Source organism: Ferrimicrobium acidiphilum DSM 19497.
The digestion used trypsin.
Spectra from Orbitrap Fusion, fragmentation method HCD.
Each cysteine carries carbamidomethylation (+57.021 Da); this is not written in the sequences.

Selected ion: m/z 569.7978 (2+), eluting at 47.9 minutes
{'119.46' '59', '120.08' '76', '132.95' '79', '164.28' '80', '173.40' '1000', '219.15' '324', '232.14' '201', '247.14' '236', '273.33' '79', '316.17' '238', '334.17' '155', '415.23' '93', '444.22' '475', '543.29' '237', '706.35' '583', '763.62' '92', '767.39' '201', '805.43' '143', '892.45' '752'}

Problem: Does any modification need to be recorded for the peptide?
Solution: The answer is yes: deamidation on N8.

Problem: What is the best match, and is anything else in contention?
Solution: VFSVYVPN[Deamidated]GR [very high, 98%]

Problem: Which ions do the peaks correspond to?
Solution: 120.08 -> immonium F, 219.15 -> a2, 232.14 -> y2, 247.14 -> b2, 316.17 -> b3-H2O, 334.17 -> b3, 415.23 -> b4-H2O, 444.22 -> y4, 543.29 -> y5, 706.35 -> y6, 805.43 -> y7, 892.45 -> y8

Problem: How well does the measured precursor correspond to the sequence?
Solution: Using the theoretical m/z of 569.7982, one obtains an error of -0.7 ppm.